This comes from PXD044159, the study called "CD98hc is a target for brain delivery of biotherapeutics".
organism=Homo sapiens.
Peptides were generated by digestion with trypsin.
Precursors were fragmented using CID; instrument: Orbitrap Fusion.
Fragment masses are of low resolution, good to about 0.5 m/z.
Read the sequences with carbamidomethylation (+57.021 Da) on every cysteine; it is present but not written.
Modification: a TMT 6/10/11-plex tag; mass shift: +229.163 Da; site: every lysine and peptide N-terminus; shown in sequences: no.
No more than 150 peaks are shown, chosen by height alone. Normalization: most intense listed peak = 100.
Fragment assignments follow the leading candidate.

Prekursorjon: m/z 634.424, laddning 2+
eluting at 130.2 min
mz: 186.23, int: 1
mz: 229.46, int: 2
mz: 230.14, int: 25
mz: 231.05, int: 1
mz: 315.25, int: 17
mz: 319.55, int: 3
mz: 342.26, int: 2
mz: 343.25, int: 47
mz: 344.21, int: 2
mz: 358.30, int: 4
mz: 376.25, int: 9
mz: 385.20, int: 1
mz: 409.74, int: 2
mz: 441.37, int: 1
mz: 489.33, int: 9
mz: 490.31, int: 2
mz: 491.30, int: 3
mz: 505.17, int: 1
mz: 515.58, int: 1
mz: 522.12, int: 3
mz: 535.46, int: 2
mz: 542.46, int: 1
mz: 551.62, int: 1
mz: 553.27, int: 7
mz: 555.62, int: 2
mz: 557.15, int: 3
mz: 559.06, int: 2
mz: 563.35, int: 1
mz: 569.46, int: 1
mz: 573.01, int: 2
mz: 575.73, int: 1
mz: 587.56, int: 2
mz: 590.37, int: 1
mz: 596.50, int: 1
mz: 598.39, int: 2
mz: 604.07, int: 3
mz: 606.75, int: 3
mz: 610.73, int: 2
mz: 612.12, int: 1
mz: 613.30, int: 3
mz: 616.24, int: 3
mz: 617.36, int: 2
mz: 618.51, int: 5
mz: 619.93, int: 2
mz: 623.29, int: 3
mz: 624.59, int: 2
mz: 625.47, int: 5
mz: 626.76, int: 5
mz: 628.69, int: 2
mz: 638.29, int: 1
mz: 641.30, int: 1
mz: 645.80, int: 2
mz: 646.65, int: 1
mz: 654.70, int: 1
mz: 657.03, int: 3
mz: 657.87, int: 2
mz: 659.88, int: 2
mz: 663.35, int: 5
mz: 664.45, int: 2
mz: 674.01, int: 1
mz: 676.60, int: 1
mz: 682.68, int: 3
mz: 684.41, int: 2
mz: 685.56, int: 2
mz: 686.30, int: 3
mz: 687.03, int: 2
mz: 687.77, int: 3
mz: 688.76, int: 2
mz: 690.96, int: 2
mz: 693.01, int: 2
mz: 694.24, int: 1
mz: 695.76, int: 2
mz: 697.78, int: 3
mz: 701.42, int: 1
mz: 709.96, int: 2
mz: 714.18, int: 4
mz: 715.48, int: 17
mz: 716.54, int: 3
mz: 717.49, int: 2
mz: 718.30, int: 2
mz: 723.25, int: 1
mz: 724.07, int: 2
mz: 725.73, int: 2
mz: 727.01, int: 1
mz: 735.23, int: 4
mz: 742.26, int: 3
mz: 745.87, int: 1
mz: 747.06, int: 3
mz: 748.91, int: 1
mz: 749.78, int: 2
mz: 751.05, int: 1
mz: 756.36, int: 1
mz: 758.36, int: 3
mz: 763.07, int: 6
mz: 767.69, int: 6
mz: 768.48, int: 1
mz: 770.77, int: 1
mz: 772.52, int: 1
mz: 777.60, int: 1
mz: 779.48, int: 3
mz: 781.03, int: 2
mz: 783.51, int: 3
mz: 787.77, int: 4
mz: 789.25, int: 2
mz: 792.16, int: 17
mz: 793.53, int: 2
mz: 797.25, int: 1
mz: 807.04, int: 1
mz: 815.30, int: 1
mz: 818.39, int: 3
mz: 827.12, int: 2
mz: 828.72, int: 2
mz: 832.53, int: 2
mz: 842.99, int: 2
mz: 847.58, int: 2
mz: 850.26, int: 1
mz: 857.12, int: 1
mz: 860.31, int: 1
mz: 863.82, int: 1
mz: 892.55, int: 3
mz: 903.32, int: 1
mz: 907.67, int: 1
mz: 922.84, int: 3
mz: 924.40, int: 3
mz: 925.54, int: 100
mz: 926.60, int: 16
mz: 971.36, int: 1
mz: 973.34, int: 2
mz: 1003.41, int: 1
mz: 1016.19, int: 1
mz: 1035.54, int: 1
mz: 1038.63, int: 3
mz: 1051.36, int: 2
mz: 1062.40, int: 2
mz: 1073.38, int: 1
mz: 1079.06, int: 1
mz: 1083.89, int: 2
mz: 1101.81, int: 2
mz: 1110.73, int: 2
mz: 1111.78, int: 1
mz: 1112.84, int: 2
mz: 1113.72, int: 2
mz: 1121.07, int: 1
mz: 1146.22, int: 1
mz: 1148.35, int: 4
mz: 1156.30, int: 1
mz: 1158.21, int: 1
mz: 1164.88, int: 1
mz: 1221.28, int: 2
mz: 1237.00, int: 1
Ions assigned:
| m/z | ion |
|---|---|
| 315.25 | a1 |
| 343.25 | b1 |
| 376.25 | y1 |
| 489.33 | y2 |
| 490.31 | y2 M+1 |
| 553.27 | b3 |
| 618.51 | y3 |
| 715.48 | y4 |
| 716.54 | y4 M+1 |
| 779.48 | b5 |
| 892.55 | b6 |
| 925.54 | y6 |
| 926.60 | y6 M+1 |
What it could be:
- IPLPELK (prob. 50%)
- IPLPEIK (prob. 50%)
The I/L forms fit the peaks equally well.
Observed mass: 1266.833 Da